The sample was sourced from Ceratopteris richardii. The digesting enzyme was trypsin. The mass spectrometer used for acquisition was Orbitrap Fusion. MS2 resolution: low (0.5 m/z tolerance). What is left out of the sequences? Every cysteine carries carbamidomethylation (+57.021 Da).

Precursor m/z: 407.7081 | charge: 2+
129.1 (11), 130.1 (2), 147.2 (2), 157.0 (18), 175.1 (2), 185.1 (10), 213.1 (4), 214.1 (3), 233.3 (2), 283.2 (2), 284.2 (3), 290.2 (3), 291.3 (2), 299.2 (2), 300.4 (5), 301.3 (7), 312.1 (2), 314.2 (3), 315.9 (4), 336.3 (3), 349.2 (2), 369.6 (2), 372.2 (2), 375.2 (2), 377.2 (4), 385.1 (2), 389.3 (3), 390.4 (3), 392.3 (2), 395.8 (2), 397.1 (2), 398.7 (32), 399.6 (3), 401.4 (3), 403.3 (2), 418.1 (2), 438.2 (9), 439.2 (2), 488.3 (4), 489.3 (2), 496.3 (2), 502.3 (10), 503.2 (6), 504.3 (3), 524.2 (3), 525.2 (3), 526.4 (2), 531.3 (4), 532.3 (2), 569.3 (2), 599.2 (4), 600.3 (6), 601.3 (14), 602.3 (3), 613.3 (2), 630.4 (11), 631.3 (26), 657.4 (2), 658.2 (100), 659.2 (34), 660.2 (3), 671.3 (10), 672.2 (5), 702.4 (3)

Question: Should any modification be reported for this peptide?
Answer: No, there is none to report.

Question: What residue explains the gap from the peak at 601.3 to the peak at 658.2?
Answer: Measured gap 56.9 versus residue mass 57.0: a match to glycine (G).

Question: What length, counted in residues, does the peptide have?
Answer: It contains 8 residues.

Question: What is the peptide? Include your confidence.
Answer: {"GVGYFSGK": 0.98}

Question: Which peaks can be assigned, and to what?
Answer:
147.2,y1
438.2,y4
601.3,y5
658.2,y6
157.0,b2
214.1,b3
377.2,b4
524.2,b5
129.1,a2 or y1-H2O
398.7,prec-H2O^2+
439.2,y4 isotope
602.3,y5 isotope
659.2,y6 isotope

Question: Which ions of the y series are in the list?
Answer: y1, y4, y5 and y6.

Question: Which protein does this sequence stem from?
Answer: NAD(P)-binding domain-containing protein (KP509_02G093000, A0A8T2VGU6), residues 212 to 219.

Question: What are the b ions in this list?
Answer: b2, b3, b4 and b5.

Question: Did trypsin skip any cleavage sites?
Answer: No, none.